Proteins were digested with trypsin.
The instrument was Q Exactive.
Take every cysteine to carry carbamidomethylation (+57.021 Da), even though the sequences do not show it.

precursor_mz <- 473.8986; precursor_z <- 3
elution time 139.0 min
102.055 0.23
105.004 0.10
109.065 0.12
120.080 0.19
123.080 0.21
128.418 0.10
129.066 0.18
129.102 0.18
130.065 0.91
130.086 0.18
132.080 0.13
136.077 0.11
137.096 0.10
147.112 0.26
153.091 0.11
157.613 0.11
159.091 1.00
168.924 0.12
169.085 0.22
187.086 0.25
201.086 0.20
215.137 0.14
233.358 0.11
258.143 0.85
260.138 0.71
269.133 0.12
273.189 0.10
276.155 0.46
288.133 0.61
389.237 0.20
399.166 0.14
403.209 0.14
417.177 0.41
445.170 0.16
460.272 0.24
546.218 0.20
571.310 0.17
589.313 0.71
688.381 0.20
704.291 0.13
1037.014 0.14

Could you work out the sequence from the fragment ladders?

Taking the precursor at m/z 473.8986 with its charge of 3+, we get a neutral mass of 1418.674 Da.

y-ion ladder, read starting at the C-terminus, from H2O plus a proton (19.018):
y1 147.112: +128.094 = K
y2 276.155: +129.043 = E
y3 389.237: +113.082 = L/I
y4 460.272: +71.035 = A
y5 589.313: +129.041 = E
y6 688.381: +99.068 = V
MH+ - last y ion: 731.30 = a gap, not read here

Beginning at a proton (1.007), read the b ions from the N-terminus:
b2 288.133: +287.126 = a gap consistent with M + R, or T + W
b3 417.177: +129.044 = E
b4 546.218: +129.041 = E

Given the precursor mass, the b ion at 546.218 and the y ion at 688.381 break bonds that are 186.09 apart: W

Partial sequence: <287.126>EEWVEALEK. L is written for L/I.

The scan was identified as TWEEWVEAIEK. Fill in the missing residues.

The gap of 287.126 is TW, calculated 287.127.
The whole peptide comes to 1418.672 Da, against 1418.674 measured.

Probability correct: 0.99
Ions assigned: 102.06 -> immonium E; 129.10 -> y1-H2O; 130.09 -> y1-NH3; 147.11 -> y1; 159.09 -> immonium W; 201.09 -> int(EA); 258.14 -> y2-H2O; 260.14 -> a2; 276.16 -> y2; 288.13 -> b2; 389.24 -> y3; 399.17 -> b3-H2O; 417.18 -> b3; 445.17 -> int(WEE); 460.27 -> y4; 546.22 -> b4; 571.31 -> y5-H2O; 589.31 -> y5; 688.38 -> y6